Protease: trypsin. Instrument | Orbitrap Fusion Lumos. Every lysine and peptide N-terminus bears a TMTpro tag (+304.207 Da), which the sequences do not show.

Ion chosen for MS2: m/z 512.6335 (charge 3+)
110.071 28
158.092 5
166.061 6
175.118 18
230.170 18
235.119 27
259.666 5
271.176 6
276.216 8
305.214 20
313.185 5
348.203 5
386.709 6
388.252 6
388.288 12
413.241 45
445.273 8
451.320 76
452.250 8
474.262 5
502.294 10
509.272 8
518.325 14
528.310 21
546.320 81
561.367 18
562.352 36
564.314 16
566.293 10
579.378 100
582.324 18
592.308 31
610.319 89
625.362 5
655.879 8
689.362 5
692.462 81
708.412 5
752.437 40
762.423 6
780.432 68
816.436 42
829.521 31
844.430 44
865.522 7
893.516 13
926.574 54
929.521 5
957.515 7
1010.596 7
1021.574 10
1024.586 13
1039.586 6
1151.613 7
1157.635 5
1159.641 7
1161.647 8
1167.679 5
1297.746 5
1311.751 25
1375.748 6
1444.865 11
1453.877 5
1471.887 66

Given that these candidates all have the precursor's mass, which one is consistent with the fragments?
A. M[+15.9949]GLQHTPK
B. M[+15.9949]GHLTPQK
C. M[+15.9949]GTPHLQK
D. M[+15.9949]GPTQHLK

C
b and y ion matches: 3 for A, 5 for B, 10 for C and 4 for D.

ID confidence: firm
Fragment ions: y1 at 451.320, y2 at 579.378, y3 at 692.462, y4 at 829.521, y5 at 926.574, b1 at 452.250, b2 at 509.272, b3 at 610.319, b5 at 844.430, b6 at 957.515, y2-H2O at 561.367, y2-NH3 at 562.352, y6-NH3 at 1010.596, b2-CH4SO at 445.273, b3-CH4SO at 546.320, b3-H2O at 592.308, b4-H2O at 689.362, b5-CH4SO at 780.432, b6-CH4SO at 893.516, b7-CH4SO at 1021.574, a3 at 582.324, a5 at 816.436, a6 at 929.521, int(PH) at 235.119, int(PHL) at 348.203, H immonium at 110.071, cleaved tag at 305.214